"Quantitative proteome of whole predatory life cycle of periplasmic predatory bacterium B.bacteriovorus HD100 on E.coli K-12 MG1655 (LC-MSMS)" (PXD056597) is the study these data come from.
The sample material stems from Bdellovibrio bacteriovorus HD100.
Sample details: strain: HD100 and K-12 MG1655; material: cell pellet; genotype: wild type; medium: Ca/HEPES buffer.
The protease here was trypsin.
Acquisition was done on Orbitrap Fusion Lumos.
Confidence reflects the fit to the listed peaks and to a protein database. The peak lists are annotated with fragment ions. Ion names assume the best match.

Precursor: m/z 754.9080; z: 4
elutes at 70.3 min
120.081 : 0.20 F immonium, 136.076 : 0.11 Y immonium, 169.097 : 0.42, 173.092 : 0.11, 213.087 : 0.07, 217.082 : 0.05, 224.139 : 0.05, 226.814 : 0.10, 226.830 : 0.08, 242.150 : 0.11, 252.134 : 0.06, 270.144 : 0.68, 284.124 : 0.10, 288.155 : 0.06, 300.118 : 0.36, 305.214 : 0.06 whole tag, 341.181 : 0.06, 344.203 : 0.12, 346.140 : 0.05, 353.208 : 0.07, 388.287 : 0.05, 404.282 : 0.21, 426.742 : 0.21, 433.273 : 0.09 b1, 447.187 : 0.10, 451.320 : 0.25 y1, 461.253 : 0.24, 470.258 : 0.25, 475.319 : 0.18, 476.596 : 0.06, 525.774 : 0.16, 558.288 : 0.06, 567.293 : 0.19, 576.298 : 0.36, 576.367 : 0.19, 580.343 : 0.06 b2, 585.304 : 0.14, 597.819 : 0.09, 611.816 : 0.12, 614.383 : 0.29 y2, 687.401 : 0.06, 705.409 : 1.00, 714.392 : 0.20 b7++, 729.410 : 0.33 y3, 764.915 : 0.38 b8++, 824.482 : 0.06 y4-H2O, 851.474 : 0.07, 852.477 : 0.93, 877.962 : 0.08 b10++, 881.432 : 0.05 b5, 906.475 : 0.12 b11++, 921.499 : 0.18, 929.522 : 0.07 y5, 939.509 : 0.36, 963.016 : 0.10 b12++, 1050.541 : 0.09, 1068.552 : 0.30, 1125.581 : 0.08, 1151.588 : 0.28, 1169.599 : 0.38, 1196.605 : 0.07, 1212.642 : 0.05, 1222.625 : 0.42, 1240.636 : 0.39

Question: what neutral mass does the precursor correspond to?
Subtract 1.00728 from the m/z and multiply the result by 4: 3015.603 Da.

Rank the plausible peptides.
[TMTpro]-QFEGDNK[TMTpro]TPEGLYSIDYK[TMTpro] 99%